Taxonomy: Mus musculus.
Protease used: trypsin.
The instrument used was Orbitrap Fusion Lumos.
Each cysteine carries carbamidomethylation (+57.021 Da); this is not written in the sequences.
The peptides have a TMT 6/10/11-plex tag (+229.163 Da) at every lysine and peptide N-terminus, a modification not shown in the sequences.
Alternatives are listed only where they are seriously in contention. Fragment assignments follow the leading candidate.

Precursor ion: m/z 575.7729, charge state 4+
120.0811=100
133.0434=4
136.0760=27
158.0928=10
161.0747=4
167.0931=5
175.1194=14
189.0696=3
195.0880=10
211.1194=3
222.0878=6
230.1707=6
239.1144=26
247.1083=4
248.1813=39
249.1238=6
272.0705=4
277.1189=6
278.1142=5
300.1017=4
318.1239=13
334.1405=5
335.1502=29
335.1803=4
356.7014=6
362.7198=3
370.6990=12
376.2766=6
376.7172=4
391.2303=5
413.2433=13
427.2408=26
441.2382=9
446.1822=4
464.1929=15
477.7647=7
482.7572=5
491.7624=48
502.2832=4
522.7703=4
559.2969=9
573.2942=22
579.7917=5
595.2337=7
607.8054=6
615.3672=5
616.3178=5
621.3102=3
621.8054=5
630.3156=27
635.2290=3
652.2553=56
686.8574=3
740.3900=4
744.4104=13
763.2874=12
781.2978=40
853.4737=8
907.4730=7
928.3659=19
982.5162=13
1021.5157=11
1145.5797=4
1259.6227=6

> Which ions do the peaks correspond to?
175.1194,y1 +R
335.1502,y2 +C
464.1929,y3 +E
595.2337,y4 +M
652.2553,y5 +G
781.2978,y6 +E
928.3659,y7 +F
335.1803,b4^2+
740.3900,b5 +A
370.6990,b5^2+
853.4737,b6 +L
427.2408,b6^2+
982.5162,b7 +E
491.7624,b7^2+
1145.5797,b8 +Y
573.2942,b8^2+
1259.6227,b9 +N
630.3156,b9^2+
686.8574,b10^2+ +I
158.0928,y1-NH3
318.1239,y2-NH3
446.1822,y3-H2O
635.2290,y5-NH3
763.2874,y6-H2O
482.7572,b7-H2O^2+
621.3102,b9-H2O^2+
621.8054,b9-NH3^2+
161.0747,int GM-CO
189.0696,int GM
249.1238,int FE-CO
277.1189,int FE
278.1142,int YN
334.1405,int FEG
120.0811,imm(F)
133.0434,imm(C(cam))
136.0760,imm(Y)
230.1707,cleaved tag

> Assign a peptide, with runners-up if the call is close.
THNSALEYNIFEGMECR (confidence 0.99)

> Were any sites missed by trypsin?
Zero missed sites.

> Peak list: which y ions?
y1, y2, y3, y4, y5, y6 and y7.